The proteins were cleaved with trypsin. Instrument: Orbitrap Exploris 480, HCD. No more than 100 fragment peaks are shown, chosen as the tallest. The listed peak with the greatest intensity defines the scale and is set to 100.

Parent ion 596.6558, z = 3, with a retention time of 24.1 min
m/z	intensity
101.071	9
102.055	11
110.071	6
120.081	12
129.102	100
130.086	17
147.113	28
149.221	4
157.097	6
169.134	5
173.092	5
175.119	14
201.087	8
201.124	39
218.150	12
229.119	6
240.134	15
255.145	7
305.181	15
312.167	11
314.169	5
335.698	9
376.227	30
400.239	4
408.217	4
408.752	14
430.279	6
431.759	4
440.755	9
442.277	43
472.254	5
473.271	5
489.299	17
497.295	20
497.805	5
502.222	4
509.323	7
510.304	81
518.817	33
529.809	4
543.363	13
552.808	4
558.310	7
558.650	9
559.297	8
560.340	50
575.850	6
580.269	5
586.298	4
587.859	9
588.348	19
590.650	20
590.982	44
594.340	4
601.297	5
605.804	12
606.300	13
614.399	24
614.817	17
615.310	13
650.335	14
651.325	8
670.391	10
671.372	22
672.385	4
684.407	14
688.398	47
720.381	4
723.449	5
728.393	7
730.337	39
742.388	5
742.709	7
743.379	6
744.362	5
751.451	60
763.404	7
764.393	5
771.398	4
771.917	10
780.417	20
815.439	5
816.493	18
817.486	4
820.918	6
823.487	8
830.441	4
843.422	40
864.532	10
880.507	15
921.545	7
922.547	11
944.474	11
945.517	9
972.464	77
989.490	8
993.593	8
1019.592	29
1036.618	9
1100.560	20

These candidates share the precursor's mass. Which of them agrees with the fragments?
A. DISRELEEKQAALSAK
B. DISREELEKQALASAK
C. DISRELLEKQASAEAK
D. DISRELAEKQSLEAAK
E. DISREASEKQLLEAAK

The peptide is DISREELEKQALASAK (B).

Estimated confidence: 0.99
Peak labels:
imm(Q): 101.071
imm(E): 102.055
y(1)-H2O+: 129.102
y(1)-NH3+: 130.086
y(1)+: 147.113
a(2)+: 201.124
y(2)+: 218.150
b(2)+: 229.119
y(3)+: 305.181
y(7)-H2O++: 335.698
y(8)-NH3++: 400.239
y(8)++: 408.752
b(4)+: 472.254
y(9)++: 473.271
y(5)+: 489.299
int. SREE: 502.222
y(10)++: 529.809
y(15)+++: 558.310
y(15)+++ isotope: 558.650
y(6)+: 560.340
prec-H2O+++: 590.650
prec-NH3+++: 590.982
y(11)++: 594.340
b(5)+: 601.297
b(10)-H2O++: 605.804
b(10)-NH3++: 606.300
b(10)++: 614.817
b(11)++: 650.335
y(7)-H2O+: 670.391
y(7)-NH3+: 671.372
y(7)+: 688.398
y(13)-NH3++: 728.393
b(6)+: 730.337
b(13)++: 742.388
y(14)-NH3++: 771.917
y(14)++: 780.417
y(8)+: 816.493
b(7)+: 843.422
a(8)+: 944.474
b(8)+: 972.464
b(9)+: 1100.560
Another precursor seems to contribute: AELEHALALAR/2 at m/z 597.34, with y(1)+ 175.119, b(2)+ 201.087, b(3)+ 314.169, y(4)+ 430.279, y(5)+ 543.363, b(5)+ 580.269, y(6)+ 614.399, b(7)+ 764.393